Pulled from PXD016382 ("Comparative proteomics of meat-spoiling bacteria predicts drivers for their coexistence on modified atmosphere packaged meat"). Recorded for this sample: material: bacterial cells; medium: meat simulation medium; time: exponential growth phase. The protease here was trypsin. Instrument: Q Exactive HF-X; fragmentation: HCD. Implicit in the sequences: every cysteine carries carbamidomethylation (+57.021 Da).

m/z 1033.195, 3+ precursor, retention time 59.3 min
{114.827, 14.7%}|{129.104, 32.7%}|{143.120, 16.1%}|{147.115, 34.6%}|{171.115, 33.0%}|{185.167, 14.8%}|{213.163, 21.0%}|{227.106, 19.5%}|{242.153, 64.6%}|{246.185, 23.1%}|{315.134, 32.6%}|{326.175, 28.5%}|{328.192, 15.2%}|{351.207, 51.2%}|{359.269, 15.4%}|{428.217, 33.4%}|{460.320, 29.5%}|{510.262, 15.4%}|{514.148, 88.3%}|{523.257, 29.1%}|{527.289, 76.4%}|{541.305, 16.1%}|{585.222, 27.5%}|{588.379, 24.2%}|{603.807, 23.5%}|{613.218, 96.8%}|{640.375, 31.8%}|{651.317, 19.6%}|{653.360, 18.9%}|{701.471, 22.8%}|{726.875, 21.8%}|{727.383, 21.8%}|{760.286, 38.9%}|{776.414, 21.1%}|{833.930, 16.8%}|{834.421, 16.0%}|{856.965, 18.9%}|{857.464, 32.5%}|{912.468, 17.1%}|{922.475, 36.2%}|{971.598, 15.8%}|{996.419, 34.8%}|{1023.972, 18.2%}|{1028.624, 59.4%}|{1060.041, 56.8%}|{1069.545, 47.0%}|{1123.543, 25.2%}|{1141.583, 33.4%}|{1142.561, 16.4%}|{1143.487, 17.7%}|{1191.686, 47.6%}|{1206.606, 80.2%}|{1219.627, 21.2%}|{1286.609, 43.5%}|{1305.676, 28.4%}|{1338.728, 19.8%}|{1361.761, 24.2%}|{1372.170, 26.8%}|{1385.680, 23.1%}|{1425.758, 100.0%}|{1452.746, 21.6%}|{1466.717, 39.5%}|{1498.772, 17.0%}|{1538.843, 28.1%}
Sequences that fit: {"GLALSW(diox)GVYPQVAEKPVSTDDMFNLATR": "40%"}
Observed mass: 3096.563 Da
Ion assignments:
242.153	b3
1060.041	y19^2+
1466.717	y13
1141.583	y20^2+
171.115	b2
1372.170	y24^2+
1219.627	y22^2+
143.120	a2